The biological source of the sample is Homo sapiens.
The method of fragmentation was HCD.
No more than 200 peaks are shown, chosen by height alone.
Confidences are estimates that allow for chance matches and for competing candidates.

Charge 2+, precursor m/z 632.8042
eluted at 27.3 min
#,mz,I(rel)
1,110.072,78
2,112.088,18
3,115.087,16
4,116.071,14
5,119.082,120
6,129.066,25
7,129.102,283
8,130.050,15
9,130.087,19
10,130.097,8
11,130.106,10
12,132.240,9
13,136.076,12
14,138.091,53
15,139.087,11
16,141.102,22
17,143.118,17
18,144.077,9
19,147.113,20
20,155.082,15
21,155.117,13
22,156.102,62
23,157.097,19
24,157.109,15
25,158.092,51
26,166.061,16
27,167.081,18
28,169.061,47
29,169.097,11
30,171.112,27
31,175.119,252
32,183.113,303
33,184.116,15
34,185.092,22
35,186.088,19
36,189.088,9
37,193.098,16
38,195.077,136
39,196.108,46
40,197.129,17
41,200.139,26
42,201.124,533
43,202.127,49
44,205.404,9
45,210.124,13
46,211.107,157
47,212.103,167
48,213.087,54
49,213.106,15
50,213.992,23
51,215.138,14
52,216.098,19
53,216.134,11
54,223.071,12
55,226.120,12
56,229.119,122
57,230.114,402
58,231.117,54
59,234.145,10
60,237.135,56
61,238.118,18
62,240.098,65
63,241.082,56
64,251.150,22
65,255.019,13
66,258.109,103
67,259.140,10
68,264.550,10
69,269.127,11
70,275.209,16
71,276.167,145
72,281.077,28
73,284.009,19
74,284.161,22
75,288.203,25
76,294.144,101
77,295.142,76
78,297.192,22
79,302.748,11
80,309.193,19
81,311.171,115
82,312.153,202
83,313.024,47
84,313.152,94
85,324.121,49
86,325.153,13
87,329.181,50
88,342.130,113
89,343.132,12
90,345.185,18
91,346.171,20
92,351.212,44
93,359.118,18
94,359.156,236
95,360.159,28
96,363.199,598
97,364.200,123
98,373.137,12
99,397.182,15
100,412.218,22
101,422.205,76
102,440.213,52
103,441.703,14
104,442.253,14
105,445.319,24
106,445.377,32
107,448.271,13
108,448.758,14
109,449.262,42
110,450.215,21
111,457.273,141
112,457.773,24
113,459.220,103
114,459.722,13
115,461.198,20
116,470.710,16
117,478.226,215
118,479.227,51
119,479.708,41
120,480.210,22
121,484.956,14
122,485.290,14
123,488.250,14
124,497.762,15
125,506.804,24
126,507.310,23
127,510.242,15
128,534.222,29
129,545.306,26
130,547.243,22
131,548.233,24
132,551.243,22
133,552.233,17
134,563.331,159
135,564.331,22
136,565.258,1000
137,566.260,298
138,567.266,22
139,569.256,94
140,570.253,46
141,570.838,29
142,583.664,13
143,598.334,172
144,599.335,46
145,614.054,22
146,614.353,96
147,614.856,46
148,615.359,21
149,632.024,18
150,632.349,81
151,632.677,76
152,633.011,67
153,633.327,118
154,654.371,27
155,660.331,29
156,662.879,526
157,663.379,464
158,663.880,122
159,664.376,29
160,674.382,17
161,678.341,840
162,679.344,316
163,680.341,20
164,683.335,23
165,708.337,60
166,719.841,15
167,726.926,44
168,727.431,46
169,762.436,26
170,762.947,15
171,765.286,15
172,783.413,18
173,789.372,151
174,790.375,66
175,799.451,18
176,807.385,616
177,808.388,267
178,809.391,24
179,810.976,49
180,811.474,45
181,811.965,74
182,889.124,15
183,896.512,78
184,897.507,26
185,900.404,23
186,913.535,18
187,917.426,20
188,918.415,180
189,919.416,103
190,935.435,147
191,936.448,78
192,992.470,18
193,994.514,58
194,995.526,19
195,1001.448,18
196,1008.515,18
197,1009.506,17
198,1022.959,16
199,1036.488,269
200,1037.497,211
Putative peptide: EVTQEISDSTR (99%)
PTMs: none
Monoisotopic mass: 1263.5943 Da
Neutral mass: 1263.594 Da
What each peak is: 112.088 imm. R-NH3, 157.109 y1-H2O, 158.092 y1-NH3, 175.119 y1, 189.088 internal ST, 201.124 a2, 202.127 a2 iso1, 211.107 b2-H2O, 212.103 internal TQ-H2O, 213.106 internal TQ-H2O iso1, 229.119 b2, 230.114 internal TQ, 231.117 internal TQ iso1, 240.098 internal QE-H2O, 258.109 internal QE, 259.140 y2-NH3, 276.167 y2, 311.171 internal VTQ-H2O, 312.153 b3-H2O, 329.181 internal VTQ, 345.185 y3-H2O, 346.171 y3-NH3, 359.156 internal TQE, 360.159 internal TQE iso1, 363.199 y3, 364.200 y3 iso1, 440.213 b4-H2O, 459.220 y8-H2O++, 459.722 y8-H2O++ iso1, 461.198 y4-NH3, 478.226 y4, 479.227 y4 iso1, 547.243 y5-H2O, 548.233 y5-NH3, 565.258 y5, 566.260 y5 iso1, 567.266 y5 iso2, 569.256 b5-H2O, 660.331 y6-H2O, 678.341 y6, 679.344 y6 iso1, 680.341 y6 iso2, 789.372 y7-H2O, 790.375 y7-H2O iso1, 807.385 y7, 808.388 y7 iso1, 809.391 y7 iso2, 917.426 y8-H2O, 918.415 y8-NH3, 919.416 y8-NH3 iso1, 935.435 y8, 1036.488 y9, 1037.497 y9 iso1